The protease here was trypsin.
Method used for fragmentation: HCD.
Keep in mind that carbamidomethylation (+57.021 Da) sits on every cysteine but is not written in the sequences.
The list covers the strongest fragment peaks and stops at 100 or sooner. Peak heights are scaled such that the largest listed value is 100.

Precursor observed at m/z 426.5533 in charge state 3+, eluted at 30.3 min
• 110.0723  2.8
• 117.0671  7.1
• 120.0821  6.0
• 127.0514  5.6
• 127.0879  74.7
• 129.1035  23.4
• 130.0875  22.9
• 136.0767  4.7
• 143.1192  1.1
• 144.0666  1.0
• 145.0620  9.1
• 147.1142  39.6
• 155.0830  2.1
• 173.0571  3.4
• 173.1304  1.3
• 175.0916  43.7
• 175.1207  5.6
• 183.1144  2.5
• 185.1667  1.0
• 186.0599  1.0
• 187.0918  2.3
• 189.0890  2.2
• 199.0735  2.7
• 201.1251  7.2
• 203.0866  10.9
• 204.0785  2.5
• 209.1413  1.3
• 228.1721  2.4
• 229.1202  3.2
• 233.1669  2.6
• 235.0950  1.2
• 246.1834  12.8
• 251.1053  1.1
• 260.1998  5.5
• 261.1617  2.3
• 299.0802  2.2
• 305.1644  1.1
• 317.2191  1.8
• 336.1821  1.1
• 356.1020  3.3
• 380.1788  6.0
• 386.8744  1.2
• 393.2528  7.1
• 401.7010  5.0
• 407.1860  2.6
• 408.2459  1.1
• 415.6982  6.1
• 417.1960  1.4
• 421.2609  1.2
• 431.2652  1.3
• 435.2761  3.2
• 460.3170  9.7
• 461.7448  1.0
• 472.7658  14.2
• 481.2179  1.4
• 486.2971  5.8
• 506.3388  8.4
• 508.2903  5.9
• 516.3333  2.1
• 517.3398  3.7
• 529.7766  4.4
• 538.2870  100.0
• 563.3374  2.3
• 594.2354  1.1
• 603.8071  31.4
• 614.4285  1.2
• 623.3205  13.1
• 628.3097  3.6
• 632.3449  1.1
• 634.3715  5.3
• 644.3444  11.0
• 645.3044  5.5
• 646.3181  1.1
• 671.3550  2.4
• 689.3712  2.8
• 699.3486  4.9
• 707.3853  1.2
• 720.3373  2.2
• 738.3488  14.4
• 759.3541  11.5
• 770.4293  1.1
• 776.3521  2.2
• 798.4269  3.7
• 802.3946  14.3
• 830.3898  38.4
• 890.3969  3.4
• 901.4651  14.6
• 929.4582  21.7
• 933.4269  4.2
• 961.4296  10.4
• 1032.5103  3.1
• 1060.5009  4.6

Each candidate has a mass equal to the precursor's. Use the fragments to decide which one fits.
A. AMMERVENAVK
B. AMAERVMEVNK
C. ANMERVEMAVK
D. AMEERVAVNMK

Answer: A

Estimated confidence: almost certain
What each peak is:
mz,ion
129.1035,y1-H2O+
130.0875,y1-NH3+
147.1142,y1+
175.0916,a2+
203.0866,b2+
228.1721,y2-H2O+
246.1834,y2+
317.2191,y3+
408.2459,y7++
417.1960,internal MER
431.2652,y4+
472.7658,y8++
481.2179,b8++
529.7766,y9-NH3++
538.2870,y9++
603.8071,y10++
961.4296,b8+